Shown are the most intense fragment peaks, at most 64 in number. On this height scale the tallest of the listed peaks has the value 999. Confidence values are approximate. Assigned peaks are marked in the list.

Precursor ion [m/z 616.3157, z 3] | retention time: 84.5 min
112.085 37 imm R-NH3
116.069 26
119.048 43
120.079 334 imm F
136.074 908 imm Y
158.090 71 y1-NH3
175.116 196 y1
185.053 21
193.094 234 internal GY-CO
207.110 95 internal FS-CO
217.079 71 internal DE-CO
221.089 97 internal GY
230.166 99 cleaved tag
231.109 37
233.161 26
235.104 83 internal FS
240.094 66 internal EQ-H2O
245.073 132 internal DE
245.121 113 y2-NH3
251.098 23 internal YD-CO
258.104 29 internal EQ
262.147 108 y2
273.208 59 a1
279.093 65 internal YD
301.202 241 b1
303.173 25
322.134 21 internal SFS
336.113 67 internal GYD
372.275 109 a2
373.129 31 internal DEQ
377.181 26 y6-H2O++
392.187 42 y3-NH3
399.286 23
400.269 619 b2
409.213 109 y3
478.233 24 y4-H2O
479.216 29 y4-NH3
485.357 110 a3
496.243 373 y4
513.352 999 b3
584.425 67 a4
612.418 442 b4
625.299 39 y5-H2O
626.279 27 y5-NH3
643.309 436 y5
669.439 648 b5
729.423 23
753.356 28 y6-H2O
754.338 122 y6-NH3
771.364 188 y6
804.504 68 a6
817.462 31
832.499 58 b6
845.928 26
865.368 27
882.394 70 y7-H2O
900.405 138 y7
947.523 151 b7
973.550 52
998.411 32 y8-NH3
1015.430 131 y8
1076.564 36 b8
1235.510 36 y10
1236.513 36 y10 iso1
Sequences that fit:
1) [TMT6plex]-AVLVGYDEQFSFSR (99%)
Modifications: a TMT 6/10/11-plex tag on the N-terminus; Elemental formula: C82[13C]4H128N19[15N]O25; Monoisotopic mass: 1845.9464 Da; Precursor mass error: -11.4 ppm; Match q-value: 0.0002; Organism: Mus musculus; Precursor neutral mass: 1845.925 Da

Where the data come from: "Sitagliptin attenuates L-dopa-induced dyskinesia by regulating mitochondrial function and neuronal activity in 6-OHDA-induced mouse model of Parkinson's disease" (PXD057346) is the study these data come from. This one is from Mus musculus. Sample conditions: run type: fraction series; material: striatum; mixed conditions: vehicle + L-dopa and sitagliptin + L-dopa; fraction: fraction 05. The peptides come from proteins digested with trypsin. The instrument was Orbitrap Exploris 240, and the fragmentation method was HCD.